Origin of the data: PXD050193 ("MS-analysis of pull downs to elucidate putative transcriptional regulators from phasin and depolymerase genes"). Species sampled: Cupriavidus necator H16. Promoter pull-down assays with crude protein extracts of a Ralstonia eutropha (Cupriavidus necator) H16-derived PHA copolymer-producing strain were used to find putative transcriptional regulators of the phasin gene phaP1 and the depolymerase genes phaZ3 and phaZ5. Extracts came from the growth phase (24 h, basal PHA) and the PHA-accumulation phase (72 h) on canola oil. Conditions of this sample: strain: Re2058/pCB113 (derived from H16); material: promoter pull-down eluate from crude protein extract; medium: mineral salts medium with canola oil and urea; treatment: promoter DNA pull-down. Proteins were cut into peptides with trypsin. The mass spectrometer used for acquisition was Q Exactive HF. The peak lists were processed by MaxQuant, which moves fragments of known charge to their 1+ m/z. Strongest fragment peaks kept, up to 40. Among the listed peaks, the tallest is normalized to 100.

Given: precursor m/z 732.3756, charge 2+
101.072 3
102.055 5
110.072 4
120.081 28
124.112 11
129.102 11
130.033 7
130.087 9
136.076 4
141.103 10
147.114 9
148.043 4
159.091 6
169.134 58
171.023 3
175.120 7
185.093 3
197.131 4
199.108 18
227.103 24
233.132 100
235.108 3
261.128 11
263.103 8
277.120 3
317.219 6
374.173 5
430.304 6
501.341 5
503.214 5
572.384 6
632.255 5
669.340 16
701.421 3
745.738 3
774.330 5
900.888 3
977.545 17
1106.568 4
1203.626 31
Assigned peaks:
| m/z | ion |
|---|---|
| 102.055 | immonium E |
| 120.081 | immonium F |
| 129.102 | y(1)-H2O |
| 130.087 | y(1)-NH3 |
| 147.114 | y(1) |
| 197.131 | b(2)-CH4SO |
| 199.108 | int. PE-CO |
| 227.103 | int. PE |
| 233.132 | a(2) |
| 261.128 | b(2) |
| 277.120 | int. EF |
| 317.219 | y(3) |
| 374.173 | int. PEF |
| 430.304 | y(4) |
| 501.341 | y(5) |
| 503.214 | int. PEFE |
| 572.384 | y(6) |
| 632.255 | int. PEFEQ[Deamidated] |
| 701.421 | y(7) |
| 977.545 | y(9) |
| 1106.568 | y(10) |
| 1203.626 | y(11) |
Peptide matches:
* M[Oxidation]LPEFEQ[Deamidated]AALGLK [very strong]
Modified residues: oxidation on M1 and deamidation on Q7
Chemical formula: C66H106N14O21S
Precursor mass error: -0.8 ppm
Cleavages seen: 9 of 12
Source protein: Trigger factor (tig, Q0KBK5)
Measured neutral mass: 1462.737 Da
Residues whose order the peaks leave open: M1-L2, F5-E6, G11-L12